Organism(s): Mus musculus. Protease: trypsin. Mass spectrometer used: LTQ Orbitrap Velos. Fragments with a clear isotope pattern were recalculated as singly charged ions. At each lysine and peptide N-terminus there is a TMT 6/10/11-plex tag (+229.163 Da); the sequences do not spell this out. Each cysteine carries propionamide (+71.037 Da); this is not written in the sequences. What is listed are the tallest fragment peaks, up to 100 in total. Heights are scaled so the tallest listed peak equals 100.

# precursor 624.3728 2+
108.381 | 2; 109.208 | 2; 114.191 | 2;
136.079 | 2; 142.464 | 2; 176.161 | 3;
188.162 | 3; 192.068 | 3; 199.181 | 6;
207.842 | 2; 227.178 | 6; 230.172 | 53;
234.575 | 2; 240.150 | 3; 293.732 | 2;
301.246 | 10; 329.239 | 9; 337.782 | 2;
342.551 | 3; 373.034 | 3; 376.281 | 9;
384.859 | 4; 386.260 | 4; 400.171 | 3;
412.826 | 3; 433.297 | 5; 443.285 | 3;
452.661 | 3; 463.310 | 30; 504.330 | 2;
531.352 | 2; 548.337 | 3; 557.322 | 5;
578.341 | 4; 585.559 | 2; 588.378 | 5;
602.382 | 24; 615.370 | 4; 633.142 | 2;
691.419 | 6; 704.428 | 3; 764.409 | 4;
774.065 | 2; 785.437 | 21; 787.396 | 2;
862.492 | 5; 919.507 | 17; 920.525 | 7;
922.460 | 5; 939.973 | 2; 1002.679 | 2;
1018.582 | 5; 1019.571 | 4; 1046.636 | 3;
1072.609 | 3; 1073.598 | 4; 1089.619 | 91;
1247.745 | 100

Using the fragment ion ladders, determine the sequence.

Neutral precursor mass: 1246.731 Da, from m/z 624.3728 at charge 2+.

y ladder, starting at 19.018 for water plus a proton, read from the C-terminus:
y1 376.281: +357.263 = K(+229.16)
y2 463.310: +87.029 = S
y3 578.341: +115.031 = D
y4 691.419: +113.078 = L/I
y6 862.492: +171.073 = a gap consistent with G + N
y7 919.507: +57.015 = G
Step from the final y ion to the whole peptide (MH+): 328.23 = V with the terminal +229.16

b series read N-terminus first; origin at a proton (1.007):
b1 329.239: +328.232 = V with the terminal +229.16
b2 386.260: +57.021 = G
b3 443.285: +57.025 = G
b4 557.322: +114.037 = N
b6 785.437: +228.115 = a gap consistent with D + L/I, or E + V
MH+ - H2O - last b ion: 444.29 = a gap consistent with K(+229.16) + S

The match is VGGNLDSK (calculated mass 1246.729 Da). Caveat: nothing in these steps tells L from I.

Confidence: 99%
Fragment matches:
mz,ion
376.281,y1
463.310,y2
578.341,y3
691.419,y4
862.492,y6
919.507,y7
329.239,b1
386.260,b2
443.285,b3
557.322,b4
785.437,b6
301.246,a1
615.370,prec-H2O++
1247.745,prec
230.172,intact tag